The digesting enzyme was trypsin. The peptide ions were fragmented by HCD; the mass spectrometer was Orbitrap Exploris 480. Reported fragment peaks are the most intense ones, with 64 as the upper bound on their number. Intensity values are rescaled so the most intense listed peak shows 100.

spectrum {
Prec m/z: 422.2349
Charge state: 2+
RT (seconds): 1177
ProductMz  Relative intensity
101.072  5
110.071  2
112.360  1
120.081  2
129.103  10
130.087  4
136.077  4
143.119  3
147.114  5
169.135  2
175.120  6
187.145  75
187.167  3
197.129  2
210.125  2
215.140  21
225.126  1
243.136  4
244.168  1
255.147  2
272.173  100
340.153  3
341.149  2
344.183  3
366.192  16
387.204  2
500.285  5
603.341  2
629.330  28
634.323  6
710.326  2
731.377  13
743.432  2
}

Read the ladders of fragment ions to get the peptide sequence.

Precursor record: m/z 422.2349 | charge 2+ | neutral mass 842.455 Da.

y ions read from the C-terminal end; the starting point is water plus a proton (19.018):
y1 175.120: +156.102 = R
y2 272.173: +97.053 = P
y3 387.204: +115.031 = D
y4 500.285: +113.081 = L/I
y5 629.330: +129.045 = E
Delta mass, final y ion to intact peptide (MH+): 214.13 = tentatively L/I + T, order unknown

b fragments, read from the N-terminus, starting with one proton (1.007):
b2 215.140: +214.133 = tentatively L/I + T, order unknown
b3 344.183: +129.043 = E

These singly charged ions give only part of the sequence: [214.133 Da]ELDPR. L stands for leucine or isoleucine, which have the same mass.

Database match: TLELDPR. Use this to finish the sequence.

Gap 214.133 -> TL (214.132)
Whole peptide: calculated 842.450 Da, measured 842.455.

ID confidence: secure, 99%
Identified fragments:
* 175.120 = y1
* 272.173 = y2
* 387.204 = y3
* 500.285 = y4
* 629.330 = y5
* 215.140 = b2
* 344.183 = b3
* 255.147 = y2-17
* 197.129 = b2-18
* 187.145 = a2
* 225.126 = internal LE-18
* 243.136 = internal LE